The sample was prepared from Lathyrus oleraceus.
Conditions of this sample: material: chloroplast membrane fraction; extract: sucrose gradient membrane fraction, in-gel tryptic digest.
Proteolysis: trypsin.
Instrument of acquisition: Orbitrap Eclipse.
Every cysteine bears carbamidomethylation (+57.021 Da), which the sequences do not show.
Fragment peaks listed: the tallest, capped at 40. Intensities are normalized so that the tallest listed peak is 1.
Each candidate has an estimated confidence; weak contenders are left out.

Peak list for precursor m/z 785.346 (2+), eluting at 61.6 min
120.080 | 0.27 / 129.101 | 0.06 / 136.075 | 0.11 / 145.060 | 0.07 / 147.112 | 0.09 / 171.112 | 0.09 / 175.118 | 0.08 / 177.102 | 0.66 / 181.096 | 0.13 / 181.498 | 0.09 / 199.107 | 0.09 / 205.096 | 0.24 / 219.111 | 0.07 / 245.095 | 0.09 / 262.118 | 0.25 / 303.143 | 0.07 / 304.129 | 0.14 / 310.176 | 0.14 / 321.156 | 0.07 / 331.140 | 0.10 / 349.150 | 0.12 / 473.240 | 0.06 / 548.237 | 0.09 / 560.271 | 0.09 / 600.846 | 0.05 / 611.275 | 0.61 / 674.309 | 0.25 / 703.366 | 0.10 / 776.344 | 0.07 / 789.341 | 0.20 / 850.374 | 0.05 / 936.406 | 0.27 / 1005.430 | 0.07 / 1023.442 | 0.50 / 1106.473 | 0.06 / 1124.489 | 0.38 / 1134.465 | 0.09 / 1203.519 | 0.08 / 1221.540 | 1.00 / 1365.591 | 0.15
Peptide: GFGSPTSFDNSYYK
Confidence: very strong, 99%
Alternatives: nothing close
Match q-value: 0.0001; From protein: L-ascorbate peroxidase (KIW84_051045, A0A9D4WNG5); Species: Pisum sativum; Stretches of unproven order: G1-F2
Interpreted peaks:
120.080 | 0.27 [F immonium] / 129.101 | 0.06 [y1-H2O+] / 136.075 | 0.11 [Y immonium] / 145.060 | 0.07 [internal-GS] / 147.112 | 0.09 [y1+] / 171.112 | 0.09 [internal-PT-CO] / 175.118 | 0.08 [none] / 177.102 | 0.66 [a2+] / 181.096 | 0.13 [internal-PT-H2O] / 181.498 | 0.09 [none] / 199.107 | 0.09 [internal-PT] / 205.096 | 0.24 [b2+] / 219.111 | 0.07 [none] / 245.095 | 0.09 [none] / 262.118 | 0.25 [b3+] / 303.143 | 0.07 [none] / 304.129 | 0.14 [none] / 310.176 | 0.14 [y2+] / 321.156 | 0.07 [a4+] / 331.140 | 0.10 [b4-H2O+] / 349.150 | 0.12 [b4+] / 473.240 | 0.06 [y3+] / 548.237 | 0.09 [internal-PTSFD] / 560.271 | 0.09 [y4+] / 600.846 | 0.05 [none] / 611.275 | 0.61 [y10++] / 674.309 | 0.25 [y5+] / 703.366 | 0.10 [none] / 776.344 | 0.07 [parent-H2O++] / 789.341 | 0.20 [y6+] / 850.374 | 0.05 [none] / 936.406 | 0.27 [y7+] / 1005.430 | 0.07 [y8-H2O+] / 1023.442 | 0.50 [y8+] / 1106.473 | 0.06 [y9-H2O+] / 1124.489 | 0.38 [y9+] / 1134.465 | 0.09 [none] / 1203.519 | 0.08 [y10-H2O+] / 1221.540 | 1.00 [y10+] / 1365.591 | 0.15 [y12+]